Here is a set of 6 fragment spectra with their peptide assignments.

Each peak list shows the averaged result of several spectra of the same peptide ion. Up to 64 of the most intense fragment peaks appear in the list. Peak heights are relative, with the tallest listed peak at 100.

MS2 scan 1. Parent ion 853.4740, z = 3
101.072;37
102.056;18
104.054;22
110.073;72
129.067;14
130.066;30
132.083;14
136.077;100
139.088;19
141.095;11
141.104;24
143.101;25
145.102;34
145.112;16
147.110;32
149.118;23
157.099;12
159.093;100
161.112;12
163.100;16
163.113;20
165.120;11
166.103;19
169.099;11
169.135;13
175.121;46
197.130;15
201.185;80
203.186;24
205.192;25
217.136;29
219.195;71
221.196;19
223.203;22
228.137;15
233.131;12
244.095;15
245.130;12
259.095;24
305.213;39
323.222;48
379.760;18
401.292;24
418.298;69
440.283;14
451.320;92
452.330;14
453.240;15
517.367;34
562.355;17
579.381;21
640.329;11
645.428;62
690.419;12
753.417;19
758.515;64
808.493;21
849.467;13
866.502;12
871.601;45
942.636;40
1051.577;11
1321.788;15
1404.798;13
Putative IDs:
#1 [+304.2054]-LVQLIAYTDWNETQQK[+304.2054], 99%
Mods: an iTRAQ 8-plex tag on the N-terminus and an iTRAQ 8-plex tag on K16; Formula: C102[13C]14H184N28[15N]2O34; Protein match: Glycerophosphodiester phosphodiesterase, periplasmic (glpQ, P09394); Position in protein: 232-247; Order taken from the database: Y7-D9, N11-E12, T13-Q14
Interpreted peaks: imm(W) = 159.09, imm(Y) = 136.08, y(1)+ = 451.32, b(1)+ = 418.30, b(4)+ = 758.52, b(3)+ = 645.43, b(5)+ = 871.60, b(6)+ = 942.64, whole tag = 305.21, imm(Q) = 101.07, b(2)+ = 517.37, y(2)+ = 579.38, y(4)+ = 808.49, imm(E) = 102.06, y(2)-NH3+ = 562.36, b(9)+ = 1321.79, y(1)+ M+1 = 452.33, y(3)-NH3+ = 690.42, y(6)+ = 1051.58

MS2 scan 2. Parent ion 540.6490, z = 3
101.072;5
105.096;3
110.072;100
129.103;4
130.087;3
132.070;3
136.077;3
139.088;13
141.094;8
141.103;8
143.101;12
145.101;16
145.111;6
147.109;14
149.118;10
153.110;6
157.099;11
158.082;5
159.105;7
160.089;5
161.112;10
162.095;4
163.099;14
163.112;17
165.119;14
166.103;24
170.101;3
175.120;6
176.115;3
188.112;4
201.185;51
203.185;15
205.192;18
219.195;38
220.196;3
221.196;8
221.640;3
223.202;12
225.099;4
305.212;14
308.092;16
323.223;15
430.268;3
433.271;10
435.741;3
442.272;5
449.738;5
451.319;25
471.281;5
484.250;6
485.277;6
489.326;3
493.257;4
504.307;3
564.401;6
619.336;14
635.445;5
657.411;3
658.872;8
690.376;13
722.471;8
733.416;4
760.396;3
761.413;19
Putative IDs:
#1 [+304.2054]-QADAAHSALK[+304.2054], 99%
Mods: an iTRAQ 8-plex tag on the N-terminus and an iTRAQ 8-plex tag on K10; Formula: C56[13C]14H118N20[15N]2O21; Protein match: Uncharacterized protein YiaF (yiaF, P0ADK0); Position in protein: 131-140; Order taken from the database: none
Interpreted peaks: imm(H) = 110.07, y(1)+ = 451.32, b(5)+ = 761.41, b(3)+ = 619.34, whole tag = 305.21, b(4)+ = 690.38, b(1)+ = 433.27, y(4)+ = 722.47, b(7)-H2O++ = 484.25, y(2)+ = 564.40, imm(Q) = 101.07, b(6)++ = 449.74, y(3)+ = 635.45, b(7)++ = 493.26, a(5)+ = 733.42, y(5)++ = 430.27, b(2)+ = 504.31

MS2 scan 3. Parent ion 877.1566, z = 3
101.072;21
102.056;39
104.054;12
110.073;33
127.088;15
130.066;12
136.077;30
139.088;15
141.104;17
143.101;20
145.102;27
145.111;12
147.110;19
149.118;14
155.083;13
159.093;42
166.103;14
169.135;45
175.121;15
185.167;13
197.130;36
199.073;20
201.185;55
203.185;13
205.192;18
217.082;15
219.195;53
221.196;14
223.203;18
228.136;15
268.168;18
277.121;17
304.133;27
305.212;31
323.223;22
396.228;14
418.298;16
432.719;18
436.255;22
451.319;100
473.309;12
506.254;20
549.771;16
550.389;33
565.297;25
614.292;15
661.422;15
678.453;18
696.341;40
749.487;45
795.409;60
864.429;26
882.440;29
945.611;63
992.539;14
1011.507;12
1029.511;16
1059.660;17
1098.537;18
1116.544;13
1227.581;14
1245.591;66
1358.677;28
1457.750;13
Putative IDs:
#1 [+304.2054]-MEMVSFSELVLNPVAQVK[+304.2054], 99%
Mods: an iTRAQ 8-plex tag on the N-terminus and an iTRAQ 8-plex tag on K18; Formula: C104[13C]14H197N27[15N]2O33S2; Protein match: Cytochrome bd-I ubiquinol oxidase subunit 1 (cydA, P0ABJ9); Position in protein: 166-183; Order taken from the database: P13-V14
Interpreted peaks: y(1)+ = 451.32, b(8)+ = 1245.59, y(6)+ = 945.61, b(4)+ = 795.41, internal PV-CO = 169.14, y(4)+ = 749.49, b(3)+ = 696.34, imm(E) = 102.06, internal PV = 197.13, y(2)+ = 550.39, whole tag = 305.21, b(5)+ = 882.44, b(9)+ = 1358.68, b(5)-H2O+ = 864.43, b(2)+ = 565.30, b(1)+ = 436.26, imm(Q) = 101.07, internal SE-H2O = 199.07, y(3)+ = 678.45, internal PVA = 268.17, b(7)-H2O+ = 1098.54, y(7)+ = 1059.66, b(6)+ = 1029.51, internal LN = 228.14, internal SE = 217.08, y(3)-NH3+ = 661.42, b(8)-H2O+ = 1227.58, internal PVAQ = 396.23, b(7)+ = 1116.54, b(10)+ = 1457.75, y(6)++ = 473.31, imm(M) = 104.05, b(6)-H2O+ = 1011.51

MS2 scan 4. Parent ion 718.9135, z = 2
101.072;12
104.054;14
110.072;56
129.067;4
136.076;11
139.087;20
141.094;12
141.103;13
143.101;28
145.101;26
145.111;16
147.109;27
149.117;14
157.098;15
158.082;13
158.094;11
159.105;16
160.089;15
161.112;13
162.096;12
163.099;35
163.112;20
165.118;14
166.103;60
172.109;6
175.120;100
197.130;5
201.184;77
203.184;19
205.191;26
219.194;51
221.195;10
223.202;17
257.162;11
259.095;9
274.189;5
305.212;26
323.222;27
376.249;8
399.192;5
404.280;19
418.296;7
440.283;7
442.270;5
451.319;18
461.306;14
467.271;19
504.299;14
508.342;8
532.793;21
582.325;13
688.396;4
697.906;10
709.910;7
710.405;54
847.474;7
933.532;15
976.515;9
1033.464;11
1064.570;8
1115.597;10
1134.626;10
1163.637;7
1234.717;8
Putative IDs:
#1 [+304.2054]-RETLEMVVR, 99%
Mods: an iTRAQ 8-plex tag on the N-terminus; Formula: C54[13C]7H109N18[15N]O18S; Protein match: D-amino acid dehydrogenase (dadA, P0A6J5); Position in protein: 328-336; Order taken from the database: T3-E5
Interpreted peaks: y(1)+ = 175.12, p-NH3++ = 710.41, whole tag = 305.21, b(6)++ = 532.79, b(5)++ = 467.27, b(5)+ = 933.53, y(4)+ = 504.30, imm(M) = 104.05, b(7)++ = 582.33, y(1)-NH3+ = 158.09, y(2)-NH3+ = 257.16, y(8)+ = 976.52, b(6)+ = 1064.57, y(7)+ = 847.47, p-H2O++ = 709.91, b(7)+ = 1163.64, y(2)+ = 274.19

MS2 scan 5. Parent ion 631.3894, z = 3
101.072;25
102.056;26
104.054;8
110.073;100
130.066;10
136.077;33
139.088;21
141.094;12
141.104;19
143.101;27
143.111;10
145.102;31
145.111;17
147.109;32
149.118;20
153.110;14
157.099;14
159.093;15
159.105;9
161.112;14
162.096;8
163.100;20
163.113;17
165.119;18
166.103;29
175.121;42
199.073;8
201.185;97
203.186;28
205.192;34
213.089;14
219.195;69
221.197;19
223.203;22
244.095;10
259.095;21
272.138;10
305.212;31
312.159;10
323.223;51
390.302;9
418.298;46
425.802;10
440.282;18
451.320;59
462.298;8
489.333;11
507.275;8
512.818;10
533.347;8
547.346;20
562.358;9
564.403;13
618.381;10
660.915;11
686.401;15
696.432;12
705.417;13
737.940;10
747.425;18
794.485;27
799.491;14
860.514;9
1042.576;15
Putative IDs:
#1 [+304.2054]-LK[+304.2054]NELNALVNR, 99%
Mods: an iTRAQ 8-plex tag on the N-terminus and an iTRAQ 8-plex tag on K2; Formula: C69[13C]14H146N24[15N]2O23; Protein match: Ras-like GTPase YcjX (ycjX, P76046); Position in protein: 4-14; Order taken from the database: N3-E4, L8-N10
Interpreted peaks: b(1)+ = 418.30, y(1)+ = 175.12, whole tag = 305.21, imm(E) = 102.06, b(4)++ = 547.35, y(6)+ = 686.40, y(9)+ = 1042.58, y(7)+ = 799.49, b(7)++ = 696.43, b(6)++ = 660.92, y(10)++ = 737.94, b(2)++ = 425.80, y(2)-NH3+ = 272.14, a(1)+ = 390.30

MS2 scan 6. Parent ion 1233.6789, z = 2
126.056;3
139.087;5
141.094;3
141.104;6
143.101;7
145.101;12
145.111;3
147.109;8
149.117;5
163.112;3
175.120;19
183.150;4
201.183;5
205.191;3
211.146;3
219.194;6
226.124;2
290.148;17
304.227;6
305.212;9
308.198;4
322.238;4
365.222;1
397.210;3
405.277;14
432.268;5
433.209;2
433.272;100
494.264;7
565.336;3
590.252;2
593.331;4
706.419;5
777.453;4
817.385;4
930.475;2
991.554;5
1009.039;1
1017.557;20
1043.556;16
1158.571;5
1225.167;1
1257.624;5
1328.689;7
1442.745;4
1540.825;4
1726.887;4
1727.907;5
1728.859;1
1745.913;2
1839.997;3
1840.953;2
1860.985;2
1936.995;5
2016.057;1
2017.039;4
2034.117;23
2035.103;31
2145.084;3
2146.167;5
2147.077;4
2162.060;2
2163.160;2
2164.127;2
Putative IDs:
#1 [+304.2054]-QPPLGEVLAVDLLNLNADDR, 99%
Mods: an iTRAQ 8-plex tag on the N-terminus; Formula: C101[13C]7H180N29[15N]O35; Protein match: Hydrogenase-1 operon protein HyaF (hyaF, P19932); Position in protein: 64-83; Order taken from the database: G5-E6, V7-L8, N14-L15, N16-D18
Interpreted peaks: b(1)+ = 433.27, y(19)+ M+1 = 2035.10, y(19)+ = 2034.12, y(19)++ = 1017.56, y(1)+ = 175.12, y(2)+ = 290.15, y(9)+ = 1043.56, a(1)+ = 405.28, whole tag = 305.21, y(12)+ = 1328.69, internal PPLGE = 494.26, y(16)+ M+1 = 1727.91, y(18)+ = 1937.00, y(10)+ = 1158.57, y(11)+ = 1257.62, y(14)+ = 1540.83, y(7)+ = 817.39, internal PPLGEV = 593.33, y(19)-NH3+ = 2017.04, internal PL-CO = 183.15, y(16)+ = 1726.89, internal PPL = 308.20, internal PLGE = 397.21, internal PL = 211.15, y(17)+ = 1840.00, y(5)+ = 590.25, y(8)+ = 930.48, y(19)-NH3++ = 1009.04, internal PPLG = 365.22, y(19)-H2O+ = 2016.06, p-NH3++ = 1225.17

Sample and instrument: The analysed material came from Escherichia coli. Fragmented by HCD.